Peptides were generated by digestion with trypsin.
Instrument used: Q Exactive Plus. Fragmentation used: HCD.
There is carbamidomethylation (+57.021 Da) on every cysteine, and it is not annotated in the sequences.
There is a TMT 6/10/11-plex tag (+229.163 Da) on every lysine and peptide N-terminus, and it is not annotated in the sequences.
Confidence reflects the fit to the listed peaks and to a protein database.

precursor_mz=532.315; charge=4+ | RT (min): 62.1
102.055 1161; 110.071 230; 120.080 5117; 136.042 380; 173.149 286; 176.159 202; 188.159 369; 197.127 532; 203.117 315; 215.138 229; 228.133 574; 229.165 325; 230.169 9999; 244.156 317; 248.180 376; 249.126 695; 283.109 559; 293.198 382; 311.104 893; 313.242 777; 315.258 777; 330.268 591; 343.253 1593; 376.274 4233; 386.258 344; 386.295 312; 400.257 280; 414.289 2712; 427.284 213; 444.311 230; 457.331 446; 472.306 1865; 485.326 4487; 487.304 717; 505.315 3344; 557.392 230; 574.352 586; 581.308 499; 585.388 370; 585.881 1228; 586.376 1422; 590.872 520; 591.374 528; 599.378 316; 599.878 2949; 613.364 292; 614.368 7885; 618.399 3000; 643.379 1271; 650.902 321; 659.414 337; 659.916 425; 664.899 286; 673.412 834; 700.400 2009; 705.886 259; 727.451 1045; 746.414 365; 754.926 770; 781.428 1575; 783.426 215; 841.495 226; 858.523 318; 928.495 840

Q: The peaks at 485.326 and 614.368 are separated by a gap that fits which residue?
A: The interval measures 129.042 and matches glutamate (E), residue mass 129.043.

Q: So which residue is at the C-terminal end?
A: K, that is, lysine.

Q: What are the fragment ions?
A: {"y(1)": 376.274, "y(2)": 505.315, "y(3)": 618.399, "y(4)": 781.428, "y(5)": 928.495, "y(6)++": 643.379, "y(7)++": 700.400, "b(1)": 343.253, "b(2)": 414.289, "b(3)": 485.326, "b(4)": 614.368, "b(5)": 727.451, "b(6)": 841.495, "b(7)++": 599.878, "b(8)++": 673.412, "b(9)++": 754.926, "y(2)-H2O": 487.304, "y(2)-H2O++": 244.156, "b(7)-H2O++": 590.872, "b(8)-NH3++": 664.899, "b(9)-NH3++": 746.414, "a(1)": 315.258, "a(2)": 386.295, "a(3)": 457.331, "a(4)": 586.376, "int(LN)": 228.133, "int(FM(+31.99)-CO)": 283.109, "int(FM(+31.99))": 311.104, "int(NK-CO)": 444.311, "int(NK)": 472.306, "int(LNK)": 585.388, "immonium E": 102.055, "immonium F": 120.080, "tag ion": 230.169, "b(7)-H2O++ isotope": 591.374}

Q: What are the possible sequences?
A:
#1 LAAELNKFM(+31.99)LEK, 90%

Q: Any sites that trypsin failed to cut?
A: The missed-cleavage count is 1, with no cut after K7.